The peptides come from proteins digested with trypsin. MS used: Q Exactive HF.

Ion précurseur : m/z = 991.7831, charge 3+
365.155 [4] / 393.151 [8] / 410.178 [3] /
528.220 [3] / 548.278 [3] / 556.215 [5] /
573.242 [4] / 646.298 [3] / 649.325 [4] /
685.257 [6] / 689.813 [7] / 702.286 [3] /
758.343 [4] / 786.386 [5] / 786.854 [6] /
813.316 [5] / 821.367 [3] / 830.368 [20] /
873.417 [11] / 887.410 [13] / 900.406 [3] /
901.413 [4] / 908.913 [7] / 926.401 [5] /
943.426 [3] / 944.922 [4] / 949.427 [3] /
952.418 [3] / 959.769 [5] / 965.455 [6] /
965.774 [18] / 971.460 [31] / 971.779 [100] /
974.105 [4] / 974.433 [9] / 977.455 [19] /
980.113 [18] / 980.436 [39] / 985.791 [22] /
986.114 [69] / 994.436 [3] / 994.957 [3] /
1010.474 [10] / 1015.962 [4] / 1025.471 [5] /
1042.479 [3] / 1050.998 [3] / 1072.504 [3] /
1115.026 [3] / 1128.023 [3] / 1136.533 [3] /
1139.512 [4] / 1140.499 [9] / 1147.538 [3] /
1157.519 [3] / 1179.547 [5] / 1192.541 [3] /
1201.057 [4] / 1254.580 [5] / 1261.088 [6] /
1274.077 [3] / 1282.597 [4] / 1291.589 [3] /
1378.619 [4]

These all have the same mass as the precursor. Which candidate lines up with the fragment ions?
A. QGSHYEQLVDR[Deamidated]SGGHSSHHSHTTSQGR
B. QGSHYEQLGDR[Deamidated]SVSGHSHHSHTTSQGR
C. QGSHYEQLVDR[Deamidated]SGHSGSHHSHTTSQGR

Candidate C. Match counts for b and y ions: 21 for A, 16 for B and 24 for C.

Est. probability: 90%
Fragment assignments:
* 393.151 = b4-NH3
* 410.178 = b4
* 548.278 = y5
* 556.215 = b5-NH3
* 573.242 = b5
* 646.298 = y12^2+
* 649.325 = y6
* 685.257 = b6-NH3
* 689.813 = y13^2+
* 702.286 = b6
* 758.343 = y14^2+
* 786.386 = y7
* 786.854 = y15^2+
* 813.316 = b7-NH3
* 821.367 = y16-H2O^2+
* 830.368 = y16^2+
* 873.417 = y8
* 900.406 = y17-NH3^2+
* 908.913 = y17^2+
* 926.401 = b8-NH3
* 943.426 = b8
* 986.114 = parent-NH3^3+
* 1010.474 = y9
* 1015.962 = y19^2+
* 1025.471 = b9-NH3
* 1072.504 = y20^2+
* 1128.023 = y21-NH3^2+
* 1136.533 = y21^2+
* 1139.512 = b10-H2O
* 1140.499 = b10-NH3
* 1147.538 = y10
* 1157.519 = b10
* 1192.541 = y22-NH3^2+
* 1201.057 = y22^2+
* 1274.077 = y23-NH3^2+
* 1282.597 = y23^2+
* 1291.589 = y12
* 1378.619 = y13